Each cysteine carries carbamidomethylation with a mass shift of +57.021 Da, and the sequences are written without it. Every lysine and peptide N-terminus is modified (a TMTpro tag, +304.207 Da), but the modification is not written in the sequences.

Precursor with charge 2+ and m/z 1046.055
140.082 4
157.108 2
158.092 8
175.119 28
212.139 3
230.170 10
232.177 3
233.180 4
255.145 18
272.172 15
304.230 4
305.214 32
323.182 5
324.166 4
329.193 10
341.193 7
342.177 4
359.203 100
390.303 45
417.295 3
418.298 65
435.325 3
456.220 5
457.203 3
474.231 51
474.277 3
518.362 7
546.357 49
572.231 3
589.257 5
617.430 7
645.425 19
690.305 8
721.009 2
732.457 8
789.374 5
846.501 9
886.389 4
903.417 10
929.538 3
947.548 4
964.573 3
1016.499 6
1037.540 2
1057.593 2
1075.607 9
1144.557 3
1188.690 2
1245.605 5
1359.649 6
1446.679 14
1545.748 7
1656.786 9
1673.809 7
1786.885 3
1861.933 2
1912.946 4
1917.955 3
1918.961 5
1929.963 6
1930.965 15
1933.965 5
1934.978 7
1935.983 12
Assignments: y1 +R = 175.119 | y2 +P = 272.172 | y3 +S = 359.203 | y4 +D = 474.231 | y5 +D = 589.257 | y6 +T = 690.305 | y7 +V = 789.374 | y8 +N = 903.417 | y9 +I = 1016.499 | y10 +Q = 1144.557 | y11 +T = 1245.605 | y12 +N = 1359.649 | y13 +S = 1446.679 | y14 +V = 1545.748 | y15 +Q = 1673.809 | b1 +I = 418.298 | b2 +Q = 546.357 | b3 +V = 645.425 | b4 +S = 732.457 | b5 +N = 846.501 | b6 +T = 947.548 | b7 +Q = 1075.607 | b8 +I = 1188.690 | y1-H2O = 157.108 | y1-NH3 = 158.092 | y2-NH3 = 255.145 | y3-H2O = 341.193 | y3-NH3 = 342.177 | y4-H2O = 456.220 | y4-NH3 = 457.203 | y5-NH3 = 572.231 | y8-NH3 = 886.389 | y15-NH3 = 1656.786 | b6-H2O = 929.538 | b7-H2O = 1057.593 | a1 = 390.303 | a2 = 518.362 | a3 = 617.430 | precursor-NH3(2+) = 1037.540 | whole tag = 305.214
Proposed sequence: IQVSNTQINVTDDSPR
ID confidence: 0.99
Modified residues: only the fixed ones | Matched intensity: 83% | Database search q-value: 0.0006 | Protein: Similar to CG31653-PA, isoform CRA_a (Bltp3b, A6IFS5) | Organism: Rattus norvegicus | Neutral mass: 2090.095 Da

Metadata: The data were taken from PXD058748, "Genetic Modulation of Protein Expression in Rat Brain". Taxonomy: Rattus norvegicus. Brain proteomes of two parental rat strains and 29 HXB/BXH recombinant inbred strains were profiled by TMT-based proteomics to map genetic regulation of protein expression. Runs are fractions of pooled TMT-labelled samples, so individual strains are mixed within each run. Experimental condition: material: whole brain. Proteins were cut into peptides with trypsin. Instrument: Orbitrap Fusion, HCD.